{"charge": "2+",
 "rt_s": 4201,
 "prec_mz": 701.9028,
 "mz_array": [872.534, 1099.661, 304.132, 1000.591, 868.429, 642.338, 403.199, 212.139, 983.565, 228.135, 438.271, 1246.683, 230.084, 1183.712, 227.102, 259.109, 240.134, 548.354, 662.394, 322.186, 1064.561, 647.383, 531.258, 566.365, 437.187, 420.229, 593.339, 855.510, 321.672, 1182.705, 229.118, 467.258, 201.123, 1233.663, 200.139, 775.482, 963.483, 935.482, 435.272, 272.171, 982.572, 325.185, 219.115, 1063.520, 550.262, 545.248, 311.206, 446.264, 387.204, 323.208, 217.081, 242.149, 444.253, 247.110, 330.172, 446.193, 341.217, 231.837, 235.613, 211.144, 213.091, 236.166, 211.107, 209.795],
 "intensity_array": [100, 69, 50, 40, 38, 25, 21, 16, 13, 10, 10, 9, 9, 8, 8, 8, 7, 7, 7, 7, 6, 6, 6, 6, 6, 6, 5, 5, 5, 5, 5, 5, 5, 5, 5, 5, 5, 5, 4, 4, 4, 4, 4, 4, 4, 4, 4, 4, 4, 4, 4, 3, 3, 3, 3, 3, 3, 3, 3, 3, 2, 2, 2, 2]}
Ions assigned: 322.186 (y2), 435.272 (y3), 548.354 (y4), 662.394 (y5), 775.482 (y6), 872.534 (y7), 1000.591 (y8), 1099.661 (y9), 304.132 (b2), 403.199 (b3), 531.258 (b4), 855.510 (y7-NH3), 983.565 (y8-NH3), 240.134 (b2-CH4SO), 467.258 (b4-CH4SO), 200.139 (int. VQ-CO), 211.144 (int. PI), 219.115 (int. M(ox)V-CO), 228.135 (int. VQ), 247.110 (int. M(ox)V), 325.185 (int. VQP), 341.217 (int. INL), 438.271 (int. VQPI)
Proposed peptide: (cam)-VM(ox)VQPINLIFR [85%]
Mods: carbamidomethylation on the N-terminus and oxidation on M2; Chemical formula: C64H107N17O16S; Mass error: +7.7 ppm; From protein: Small nuclear ribonucleoprotein E (SNRPE, P62304); Taxon: Homo sapiens; Order taken from the database: V1-M2, F10-R11

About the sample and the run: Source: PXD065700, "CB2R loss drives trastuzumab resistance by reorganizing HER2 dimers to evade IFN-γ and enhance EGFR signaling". Species sampled: Homo sapiens. Cell lysis in GST buffer, co-immunoprecipitation (G-Sepharose or anti-HA beads), SDS-PAGE, in-gel trypsin digestion; nano Easy-nLC 1000 C18, 102-min gradient, Q Exactive DDA top 15; Mascot/Proteome Discoverer search. Sample details: strain: HEK293T; material: cells; genotype: wild type. Protease used: trypsin. Measured on Q Exactive (HCD).